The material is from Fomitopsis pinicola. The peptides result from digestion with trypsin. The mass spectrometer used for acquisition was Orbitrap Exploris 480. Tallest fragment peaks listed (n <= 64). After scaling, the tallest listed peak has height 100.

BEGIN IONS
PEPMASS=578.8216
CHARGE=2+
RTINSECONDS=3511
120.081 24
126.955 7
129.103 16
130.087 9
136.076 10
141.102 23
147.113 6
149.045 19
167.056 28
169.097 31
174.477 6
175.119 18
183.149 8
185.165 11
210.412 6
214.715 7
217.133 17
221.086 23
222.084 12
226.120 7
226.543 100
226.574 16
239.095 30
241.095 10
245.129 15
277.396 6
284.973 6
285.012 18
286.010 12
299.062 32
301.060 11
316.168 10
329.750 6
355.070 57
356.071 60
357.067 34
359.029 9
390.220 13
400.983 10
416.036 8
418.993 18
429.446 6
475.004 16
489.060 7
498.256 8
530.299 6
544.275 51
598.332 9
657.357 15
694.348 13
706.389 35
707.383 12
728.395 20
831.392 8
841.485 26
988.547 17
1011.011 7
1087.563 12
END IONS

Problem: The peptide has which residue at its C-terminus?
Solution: Lysine (K).

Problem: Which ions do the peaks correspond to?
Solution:
* 147.113 = y1 +K
* 544.275 = y5
* 657.357 = y6 +L
* 728.395 = y7 +A
* 841.485 = y8 +L
* 988.547 = y9 +F
* 169.097 = b2 +AP
* 316.168 = b3 +F
* 129.103 = y1-H2O
* 130.087 = y1-NH3
* 141.102 = a2
* 120.081 = F immonium

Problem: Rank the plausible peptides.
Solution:
1) APFLALPQGDK: 0.99

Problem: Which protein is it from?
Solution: Glutamine synthetase (DAEQUDRAFT_189830, A0A165U3Y4, Daedalea quercina), residues 9 to 19; number of other genes with the same peptide: 1.

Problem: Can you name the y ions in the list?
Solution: y1, y5, y6, y7, y8 and y9.